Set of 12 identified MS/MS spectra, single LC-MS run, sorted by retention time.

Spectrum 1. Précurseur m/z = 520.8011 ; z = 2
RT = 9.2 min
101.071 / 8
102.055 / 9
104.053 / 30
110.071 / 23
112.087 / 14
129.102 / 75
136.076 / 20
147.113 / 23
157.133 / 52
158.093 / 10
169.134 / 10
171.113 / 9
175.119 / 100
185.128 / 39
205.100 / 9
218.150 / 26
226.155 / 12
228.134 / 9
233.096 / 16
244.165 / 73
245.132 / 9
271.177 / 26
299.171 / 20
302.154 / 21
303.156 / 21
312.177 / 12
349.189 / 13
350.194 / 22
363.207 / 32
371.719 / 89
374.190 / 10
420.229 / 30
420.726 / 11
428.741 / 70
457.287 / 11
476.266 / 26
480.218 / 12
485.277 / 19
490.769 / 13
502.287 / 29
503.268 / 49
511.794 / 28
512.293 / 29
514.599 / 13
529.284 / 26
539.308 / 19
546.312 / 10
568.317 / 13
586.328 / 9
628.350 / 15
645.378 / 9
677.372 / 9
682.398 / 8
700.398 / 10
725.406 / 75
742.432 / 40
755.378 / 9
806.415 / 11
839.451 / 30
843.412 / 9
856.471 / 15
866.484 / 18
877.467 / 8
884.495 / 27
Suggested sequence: ALNPVSQRR (high)
Modifications: none
Elemental formula: C43H77N17O13
Intensity explained: 52%
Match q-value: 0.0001
Precursor neutral mass: 1039.588 Da
Labelled peaks: {"101.071": "immonium Q", "112.087": "immonium R-NH3", "157.133": "a2", "158.093": "y1-NH3", "175.119": "y1", "185.128": "b2", "228.134": "int LN", "271.177": "a3", "299.171": "b3", "363.207": "y6-NH3++", "371.719": "y6++", "420.229": "y7-NH3++", "428.741": "y7++", "511.794": "precursor-H2O++", "512.293": "precursor-NH3++", "529.284": "y4-NH3", "546.312": "y4", "568.317": "int PVSQR", "628.350": "y5-NH3", "645.378": "y5", "725.406": "y6-NH3", "742.432": "y6", "839.451": "y7-NH3", "856.471": "y7", "866.484": "b8"}

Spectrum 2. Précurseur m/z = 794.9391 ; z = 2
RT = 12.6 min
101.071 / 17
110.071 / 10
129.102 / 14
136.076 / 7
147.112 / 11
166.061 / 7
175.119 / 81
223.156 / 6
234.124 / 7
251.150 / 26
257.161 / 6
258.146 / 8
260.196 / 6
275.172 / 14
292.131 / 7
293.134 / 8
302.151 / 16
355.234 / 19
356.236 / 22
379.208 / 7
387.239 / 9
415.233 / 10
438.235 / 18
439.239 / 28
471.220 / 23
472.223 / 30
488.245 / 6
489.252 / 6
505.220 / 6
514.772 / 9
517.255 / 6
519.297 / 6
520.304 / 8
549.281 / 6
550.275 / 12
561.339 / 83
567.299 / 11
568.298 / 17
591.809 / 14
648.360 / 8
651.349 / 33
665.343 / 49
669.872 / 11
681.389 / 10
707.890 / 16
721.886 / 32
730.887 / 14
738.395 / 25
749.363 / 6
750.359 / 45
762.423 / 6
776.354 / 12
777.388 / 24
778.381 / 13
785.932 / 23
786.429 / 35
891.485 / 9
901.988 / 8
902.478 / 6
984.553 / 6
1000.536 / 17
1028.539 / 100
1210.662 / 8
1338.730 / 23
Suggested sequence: LHQENRLHPGFIK (high)
Modifications: none
Elemental formula: C72H113N23O18
Intensity explained: 49%
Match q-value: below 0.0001
Precursor neutral mass: 1587.864 Da
Labelled peaks: {"101.071": "immonium Q", "110.071": "immonium H", "129.102": "y1-H2O", "147.112": "y1", "223.156": "a2", "251.150": "b2", "260.196": "y2", "302.151": "int PGF", "379.208": "b3", "415.233": "int PGFI", "514.772": "b8++", "561.339": "y5", "591.809": "b10++", "665.343": "b11++", "669.872": "y11++", "721.886": "b12++", "738.395": "y12++", "785.932": "precursor-H2O++", "786.429": "precursor-NH3++", "891.485": "b7", "1000.536": "a8", "1028.539": "b8", "1210.662": "y10", "1338.730": "y11"}

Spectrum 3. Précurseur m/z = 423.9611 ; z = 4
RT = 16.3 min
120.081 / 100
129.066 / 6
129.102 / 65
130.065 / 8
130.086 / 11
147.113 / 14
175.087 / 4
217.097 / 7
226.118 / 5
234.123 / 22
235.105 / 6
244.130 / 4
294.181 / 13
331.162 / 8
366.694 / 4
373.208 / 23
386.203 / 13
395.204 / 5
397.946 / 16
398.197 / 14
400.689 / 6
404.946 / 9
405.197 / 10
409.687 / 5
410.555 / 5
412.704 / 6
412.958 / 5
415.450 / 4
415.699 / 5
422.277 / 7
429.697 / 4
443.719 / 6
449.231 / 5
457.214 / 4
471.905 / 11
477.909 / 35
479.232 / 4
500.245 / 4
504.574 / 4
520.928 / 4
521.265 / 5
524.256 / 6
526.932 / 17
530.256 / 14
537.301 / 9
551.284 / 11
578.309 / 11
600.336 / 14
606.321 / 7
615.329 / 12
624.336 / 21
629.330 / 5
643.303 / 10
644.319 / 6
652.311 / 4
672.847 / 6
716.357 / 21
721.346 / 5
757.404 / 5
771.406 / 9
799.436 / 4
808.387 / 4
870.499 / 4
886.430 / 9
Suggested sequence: NFSDKSKDFSDKFK (high)
Modifications: none
Elemental formula: C76H113N19O25
Intensity explained: 60%
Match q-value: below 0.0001
Precursor neutral mass: 1691.815 Da
Labelled peaks: {"120.081": "immonium F", "129.102": "y1-H2O", "130.086": "y1-NH3", "147.113": "y1", "234.123": "a2", "244.130": "int DK", "294.181": "y2", "331.162": "int SDK", "386.203": "y6++", "410.555": "y10+++", "422.277": "y3", "443.719": "y7++", "477.909": "y12+++", "526.932": "y13+++", "537.301": "y4", "551.284": "y9++", "606.321": "y5-H2O", "615.329": "y10++", "624.336": "y5", "672.847": "y11++", "716.357": "y12++", "771.406": "y6", "886.430": "y7"}

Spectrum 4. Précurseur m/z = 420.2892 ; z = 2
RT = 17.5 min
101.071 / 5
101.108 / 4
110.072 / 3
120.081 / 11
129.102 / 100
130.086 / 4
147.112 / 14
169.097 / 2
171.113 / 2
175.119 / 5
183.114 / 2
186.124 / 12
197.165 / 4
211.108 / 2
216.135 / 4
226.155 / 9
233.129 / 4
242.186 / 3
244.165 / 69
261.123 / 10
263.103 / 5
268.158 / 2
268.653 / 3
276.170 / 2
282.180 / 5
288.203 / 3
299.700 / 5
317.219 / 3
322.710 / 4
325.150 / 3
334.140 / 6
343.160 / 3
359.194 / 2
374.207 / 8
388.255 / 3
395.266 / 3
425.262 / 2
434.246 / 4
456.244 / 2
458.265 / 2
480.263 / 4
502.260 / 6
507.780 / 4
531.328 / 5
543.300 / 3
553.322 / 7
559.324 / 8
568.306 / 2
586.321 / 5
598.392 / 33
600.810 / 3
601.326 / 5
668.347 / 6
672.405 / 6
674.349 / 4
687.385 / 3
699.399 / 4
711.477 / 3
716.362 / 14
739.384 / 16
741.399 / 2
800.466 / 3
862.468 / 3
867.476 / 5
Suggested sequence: KIPLALGK (fairly high)
Modifications: none
Elemental formula: C40H74N10O9
Intensity explained: 37%
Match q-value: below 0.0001
Precursor neutral mass: 838.564 Da
Labelled peaks: {"101.108": "a1", "129.102": "y1-H2O", "130.086": "y1-NH3", "147.112": "y1", "186.124": "y2-H2O", "242.186": "b2", "299.700": "y6++", "317.219": "y3", "388.255": "y4", "598.392": "y6", "711.477": "y7"}
Probable co-eluting peptide: IGKPYIQVDPK (3+), giving b2 171.113, y2 244.165, y3 359.194, y4 458.265, b5 559.324, y5 586.321, b6 672.405, b7 800.466, y7 862.468

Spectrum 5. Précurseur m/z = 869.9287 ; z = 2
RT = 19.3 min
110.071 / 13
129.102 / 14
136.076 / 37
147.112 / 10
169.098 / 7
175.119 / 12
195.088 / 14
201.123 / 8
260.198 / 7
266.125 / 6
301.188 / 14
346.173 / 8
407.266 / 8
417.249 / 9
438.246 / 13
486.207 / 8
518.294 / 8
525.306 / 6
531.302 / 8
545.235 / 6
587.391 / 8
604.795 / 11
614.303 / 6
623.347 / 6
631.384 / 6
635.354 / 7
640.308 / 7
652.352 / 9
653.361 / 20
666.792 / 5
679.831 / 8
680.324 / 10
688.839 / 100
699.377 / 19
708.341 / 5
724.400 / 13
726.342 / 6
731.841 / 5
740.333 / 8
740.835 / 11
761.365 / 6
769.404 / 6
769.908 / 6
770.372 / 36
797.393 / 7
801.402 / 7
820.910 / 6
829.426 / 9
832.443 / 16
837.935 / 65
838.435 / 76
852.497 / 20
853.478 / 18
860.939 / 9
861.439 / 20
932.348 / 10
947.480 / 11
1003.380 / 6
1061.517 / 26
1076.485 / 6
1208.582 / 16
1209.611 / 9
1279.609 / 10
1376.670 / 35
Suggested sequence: HGAGYKNM[+15.9949]LQSEFIK (fairly high)
Modifications: oxidation on M8
Elemental formula: C77H119N21O23S
Intensity explained: 36%
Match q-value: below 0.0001
Precursor neutral mass: 1737.843 Da
Labelled peaks: {"110.071": "immonium H", "129.102": "y1-H2O", "136.076": "immonium Y", "147.112": "y1", "195.088": "b2", "260.198": "y2", "266.125": "b3", "407.266": "y3", "486.207": "b5", "518.294": "y4-H2O", "614.303": "b6", "623.347": "y5", "666.792": "b12++", "740.333": "b13++", "740.835": "b13++ M+1", "769.404": "y14-CH4SO++", "769.908": "y14-CH4SO++ M+1", "801.402": "y14++", "837.935": "precursor-CH4SO++", "838.435": "precursor-CH4SO++ M+1", "860.939": "precursor-H2O++"}
Probable co-eluting peptide: VTYPAFNDGSHIHGPK (2+), giving b2 201.123, y3 301.188, y4 438.246, y8 832.443, y10 1061.517, y11 1208.582, y12 1279.609, y13 1376.670

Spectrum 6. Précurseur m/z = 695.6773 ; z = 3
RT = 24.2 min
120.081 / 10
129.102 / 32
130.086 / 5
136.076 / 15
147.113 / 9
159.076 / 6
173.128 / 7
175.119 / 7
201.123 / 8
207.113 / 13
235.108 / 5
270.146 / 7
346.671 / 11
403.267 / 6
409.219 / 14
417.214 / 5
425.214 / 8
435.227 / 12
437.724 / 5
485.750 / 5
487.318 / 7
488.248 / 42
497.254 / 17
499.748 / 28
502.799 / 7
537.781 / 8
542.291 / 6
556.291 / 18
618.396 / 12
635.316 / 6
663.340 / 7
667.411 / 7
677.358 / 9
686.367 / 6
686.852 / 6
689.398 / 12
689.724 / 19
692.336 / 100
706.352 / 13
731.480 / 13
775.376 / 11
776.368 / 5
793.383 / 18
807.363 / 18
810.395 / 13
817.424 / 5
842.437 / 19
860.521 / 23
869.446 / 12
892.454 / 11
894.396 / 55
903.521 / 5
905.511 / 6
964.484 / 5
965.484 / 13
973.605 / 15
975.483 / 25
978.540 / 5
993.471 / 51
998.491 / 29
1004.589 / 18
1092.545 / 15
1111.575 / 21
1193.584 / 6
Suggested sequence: SAAKNYASVTVVSDPADYAR (high)
Modifications: none
Elemental formula: C90H141N25O32
Intensity explained: 51%
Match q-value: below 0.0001
Precursor neutral mass: 2084.010 Da
Labelled peaks: {"136.076": "immonium Y", "159.076": "b2", "173.128": "int VT-CO", "175.119": "y1", "201.123": "int VT", "207.113": "int YA-CO", "235.108": "int YA", "346.671": "y6++", "409.219": "y3", "437.724": "b9-H2O++", "488.248": "b10-H2O++", "497.254": "b10++", "537.781": "b11-H2O++", "635.316": "b6", "692.336": "y6", "706.352": "b7", "775.376": "b8-H2O", "793.383": "b8", "807.363": "y7", "892.454": "b9", "894.396": "y8", "975.483": "b10-H2O", "993.471": "y9", "1193.584": "y11"}

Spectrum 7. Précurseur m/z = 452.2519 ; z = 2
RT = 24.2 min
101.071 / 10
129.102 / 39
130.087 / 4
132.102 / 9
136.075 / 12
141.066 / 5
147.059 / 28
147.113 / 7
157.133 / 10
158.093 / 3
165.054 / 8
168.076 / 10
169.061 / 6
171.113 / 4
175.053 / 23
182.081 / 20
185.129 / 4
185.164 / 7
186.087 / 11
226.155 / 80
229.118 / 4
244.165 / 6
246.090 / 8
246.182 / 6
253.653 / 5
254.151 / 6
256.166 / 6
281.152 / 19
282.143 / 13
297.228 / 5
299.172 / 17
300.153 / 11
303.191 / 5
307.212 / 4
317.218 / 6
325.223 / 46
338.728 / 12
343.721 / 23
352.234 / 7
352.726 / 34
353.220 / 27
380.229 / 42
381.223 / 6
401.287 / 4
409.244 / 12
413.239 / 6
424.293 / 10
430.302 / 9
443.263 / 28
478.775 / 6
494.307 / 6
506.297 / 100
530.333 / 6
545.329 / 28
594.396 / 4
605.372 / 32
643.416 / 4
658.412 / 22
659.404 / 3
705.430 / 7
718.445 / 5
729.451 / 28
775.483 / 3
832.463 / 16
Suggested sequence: ACAIDLAVK (high)
Modifications: none
Elemental formula: C39H70N10O12S
Intensity explained: 23%
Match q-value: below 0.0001
Precursor neutral mass: 902.489 Da
Labelled peaks: {"129.102": "y1-H2O", "130.087": "y1-NH3", "147.059": "a2", "147.113": "y1", "175.053": "b2", "246.090": "b3", "246.182": "y2", "317.218": "y3", "430.302": "y4", "545.329": "y5", "658.412": "y6", "729.451": "y7", "832.463": "y8"}
Probable co-eluting peptide: QGLVPKVY (2+), giving y1 182.081, b2 186.087, b3 299.172, y3 409.244, y4 506.297, y6 718.445

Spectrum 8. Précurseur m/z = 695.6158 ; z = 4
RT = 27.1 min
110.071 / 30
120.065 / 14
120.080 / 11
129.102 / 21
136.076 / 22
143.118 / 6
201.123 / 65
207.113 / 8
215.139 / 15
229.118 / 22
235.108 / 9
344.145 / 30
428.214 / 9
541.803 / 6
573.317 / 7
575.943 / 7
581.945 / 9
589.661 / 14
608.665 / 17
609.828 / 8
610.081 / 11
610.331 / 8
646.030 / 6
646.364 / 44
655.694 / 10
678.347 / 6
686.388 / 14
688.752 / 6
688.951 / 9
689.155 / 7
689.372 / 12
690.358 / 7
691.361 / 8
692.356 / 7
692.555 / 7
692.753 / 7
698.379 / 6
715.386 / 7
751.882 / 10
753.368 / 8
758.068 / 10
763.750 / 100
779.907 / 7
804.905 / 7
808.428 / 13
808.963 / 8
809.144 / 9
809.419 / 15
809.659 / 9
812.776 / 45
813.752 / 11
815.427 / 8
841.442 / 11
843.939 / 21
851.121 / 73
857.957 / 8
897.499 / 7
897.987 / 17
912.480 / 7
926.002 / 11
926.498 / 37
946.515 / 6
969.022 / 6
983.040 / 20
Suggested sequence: DLDFPVRIHGAEIVRHGNGLAYSSR (fairly high)
Modifications: none
Elemental formula: C122H191N39O36
Intensity explained: 51%
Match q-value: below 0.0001
Precursor neutral mass: 2778.434 Da
Labelled peaks: {"110.071": "immonium H", "120.080": "immonium F", "136.076": "immonium Y", "201.123": "a2", "207.113": "int AY-CO", "229.118": "b2", "235.108": "int AY", "344.145": "b3", "609.828": "y22++++", "610.081": "y22++++ M+1", "610.331": "y22++++ M+2", "691.361": "precursor-NH3++++", "698.379": "y19+++", "715.386": "y13++", "763.750": "y21+++", "779.907": "y14++", "812.776": "y22+++", "815.427": "y15++", "843.939": "y16++", "851.121": "y23+++", "912.480": "y17++", "969.022": "y18++"}

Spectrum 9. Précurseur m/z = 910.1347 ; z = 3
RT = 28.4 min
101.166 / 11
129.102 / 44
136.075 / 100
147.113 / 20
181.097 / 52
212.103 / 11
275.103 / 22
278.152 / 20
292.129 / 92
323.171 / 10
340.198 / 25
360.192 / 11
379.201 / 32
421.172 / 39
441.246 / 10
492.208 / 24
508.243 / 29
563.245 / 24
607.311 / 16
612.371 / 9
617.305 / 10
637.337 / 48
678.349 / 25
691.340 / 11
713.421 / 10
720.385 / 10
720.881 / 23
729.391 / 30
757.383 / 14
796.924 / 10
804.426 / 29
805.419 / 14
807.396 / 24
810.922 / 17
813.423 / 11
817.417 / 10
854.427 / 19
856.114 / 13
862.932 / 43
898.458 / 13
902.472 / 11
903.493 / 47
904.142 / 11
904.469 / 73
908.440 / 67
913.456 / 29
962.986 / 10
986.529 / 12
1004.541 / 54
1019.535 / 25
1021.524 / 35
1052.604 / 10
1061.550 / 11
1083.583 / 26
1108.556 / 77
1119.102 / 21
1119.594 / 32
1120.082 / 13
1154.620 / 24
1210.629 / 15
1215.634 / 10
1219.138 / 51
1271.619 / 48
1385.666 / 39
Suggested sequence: YQEAAKLVTPNKNYSITEAVETMK (high)
Modifications: none
Elemental formula: C120H194N30O40S
Intensity explained: 83%
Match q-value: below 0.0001
Precursor neutral mass: 2727.382 Da
Labelled peaks: {"129.102": "y1-H2O", "136.075": "immonium Y", "147.113": "y1", "181.097": "y3-H2O++", "212.103": "int PN", "275.103": "b2-NH3", "278.152": "y2", "292.129": "b2", "340.198": "int PNK", "379.201": "y3", "421.172": "b3", "441.246": "int TPNK", "492.208": "b4", "508.243": "y4", "563.245": "b5", "607.311": "y5", "617.305": "int PNKNY", "678.349": "y6", "691.340": "b6", "720.385": "b13-H2O++", "720.881": "b13-NH3++", "729.391": "b13++", "757.383": "y13++", "804.426": "b7", "807.396": "y7", "810.922": "b14++", "862.932": "y15++", "902.472": "b16-NH3++", "903.493": "b8", "908.440": "y8", "913.456": "y16++", "962.986": "y17++", "986.529": "b9-H2O", "1004.541": "b9", "1019.535": "y18++", "1021.524": "y9", "1061.550": "b19++", "1083.583": "y19++", "1108.556": "y10", "1119.102": "y20++", "1119.594": "y20++ M+1", "1154.620": "y21++", "1210.629": "y22-NH3++", "1215.634": "b11", "1219.138": "y22++", "1271.619": "y11", "1385.666": "y12"}

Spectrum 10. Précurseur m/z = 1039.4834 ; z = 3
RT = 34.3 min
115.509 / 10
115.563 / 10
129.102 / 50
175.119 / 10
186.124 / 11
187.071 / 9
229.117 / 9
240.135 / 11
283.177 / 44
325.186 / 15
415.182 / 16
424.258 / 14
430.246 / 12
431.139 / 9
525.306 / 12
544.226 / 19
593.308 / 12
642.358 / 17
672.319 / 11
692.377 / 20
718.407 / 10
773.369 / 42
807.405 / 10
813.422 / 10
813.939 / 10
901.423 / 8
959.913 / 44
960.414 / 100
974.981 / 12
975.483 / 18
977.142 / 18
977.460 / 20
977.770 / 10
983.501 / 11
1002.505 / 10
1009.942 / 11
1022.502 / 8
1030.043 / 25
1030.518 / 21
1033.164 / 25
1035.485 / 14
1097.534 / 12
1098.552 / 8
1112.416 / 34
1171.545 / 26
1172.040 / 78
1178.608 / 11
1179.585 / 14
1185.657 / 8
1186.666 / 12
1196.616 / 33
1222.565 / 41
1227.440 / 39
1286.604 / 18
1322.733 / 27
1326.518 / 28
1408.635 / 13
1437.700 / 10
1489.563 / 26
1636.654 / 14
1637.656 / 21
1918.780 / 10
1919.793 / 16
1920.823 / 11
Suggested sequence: ADIDEKTPLNVPGKFYVDSSCIDCDLCR (fairly high)
Modifications: none
Elemental formula: C133H210N34O46S3
Intensity explained: 18%
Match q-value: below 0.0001
Precursor neutral mass: 3115.428 Da
Labelled peaks: {"175.119": "y1", "187.071": "b2", "415.182": "b4", "544.226": "b5", "672.319": "b6", "773.369": "b7", "813.422": "b15++", "977.460": "y26+++", "983.501": "b9", "1097.534": "b10", "1178.608": "b11-H2O", "1179.585": "b11-NH3", "1196.616": "b11", "1920.823": "y17"}

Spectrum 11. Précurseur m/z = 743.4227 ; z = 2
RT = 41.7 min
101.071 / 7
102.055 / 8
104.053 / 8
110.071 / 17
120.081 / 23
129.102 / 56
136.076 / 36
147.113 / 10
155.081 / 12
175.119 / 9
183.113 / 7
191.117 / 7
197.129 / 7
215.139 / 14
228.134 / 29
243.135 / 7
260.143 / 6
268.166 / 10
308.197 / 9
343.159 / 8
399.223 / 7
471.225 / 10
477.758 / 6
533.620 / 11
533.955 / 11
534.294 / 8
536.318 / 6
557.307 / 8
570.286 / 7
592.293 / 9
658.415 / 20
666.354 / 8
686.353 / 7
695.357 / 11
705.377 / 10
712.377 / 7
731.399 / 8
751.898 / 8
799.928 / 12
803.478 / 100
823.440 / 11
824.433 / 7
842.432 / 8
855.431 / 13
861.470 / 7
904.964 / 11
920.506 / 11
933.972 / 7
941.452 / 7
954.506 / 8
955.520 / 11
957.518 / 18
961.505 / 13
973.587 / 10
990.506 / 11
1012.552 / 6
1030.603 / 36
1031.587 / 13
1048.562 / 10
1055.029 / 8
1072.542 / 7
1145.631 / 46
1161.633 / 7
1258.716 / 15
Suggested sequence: GAVLDGGIPAVLTFR (high)
Modifications: none
Elemental formula: C68H112N18O19
Intensity explained: 36%
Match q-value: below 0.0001
Precursor neutral mass: 1484.831 Da
Labelled peaks: {"101.071": "a2", "120.081": "immonium F", "175.119": "y1", "228.134": "b3", "268.166": "int GIP", "343.159": "int LDGG", "399.223": "int AVLD", "536.318": "y4", "570.286": "b7", "803.478": "y7", "973.587": "y9", "1030.603": "y10", "1145.631": "y11", "1258.716": "y12"}

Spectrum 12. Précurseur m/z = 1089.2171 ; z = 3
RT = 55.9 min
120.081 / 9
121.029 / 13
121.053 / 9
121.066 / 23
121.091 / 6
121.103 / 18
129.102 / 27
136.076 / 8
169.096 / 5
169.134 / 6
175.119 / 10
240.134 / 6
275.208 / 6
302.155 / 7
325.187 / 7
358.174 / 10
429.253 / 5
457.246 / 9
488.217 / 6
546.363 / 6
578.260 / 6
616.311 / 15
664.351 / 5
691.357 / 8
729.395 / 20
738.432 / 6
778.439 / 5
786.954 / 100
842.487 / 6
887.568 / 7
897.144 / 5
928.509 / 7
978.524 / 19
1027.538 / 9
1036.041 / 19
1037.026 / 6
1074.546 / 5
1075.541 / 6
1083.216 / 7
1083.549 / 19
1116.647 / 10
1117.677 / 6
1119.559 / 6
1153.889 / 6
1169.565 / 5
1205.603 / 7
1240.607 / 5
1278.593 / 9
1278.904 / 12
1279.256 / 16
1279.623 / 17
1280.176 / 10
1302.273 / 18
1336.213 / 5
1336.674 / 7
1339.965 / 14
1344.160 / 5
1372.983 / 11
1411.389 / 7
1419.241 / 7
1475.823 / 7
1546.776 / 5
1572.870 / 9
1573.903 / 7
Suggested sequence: MGLFEIFEIDDEVRRMINENLTSPQLR (fairly high)
Modifications: none
Elemental formula: C142H229N39O45S2
Intensity explained: 23%
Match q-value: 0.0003
Precursor neutral mass: 3264.629 Da
Labelled peaks: {"120.081": "immonium F", "175.119": "y1", "302.155": "b3", "488.217": "int MINE", "578.260": "b5", "691.357": "b6", "928.509": "y8", "978.524": "y16++", "1027.538": "y17-NH3++", "1036.041": "y17++", "1083.216": "precursor-H2O+++", "1083.549": "precursor-NH3+++", "1169.565": "b19++", "1205.603": "y20-H2O++", "1279.623": "y21-NH3++"}

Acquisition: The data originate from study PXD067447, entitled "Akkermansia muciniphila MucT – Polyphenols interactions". Source organism: Akkermansia muciniphila ATCC BAA-835. Conditions of this sample: strain: MucT (ATCC BAA-835); material: cells; medium: basal medium; treatment: vehicle control; time: 21 h. Digestion of the proteins employed trypsin. The spectra come from Orbitrap Exploris 480, and fragmentation was by HCD.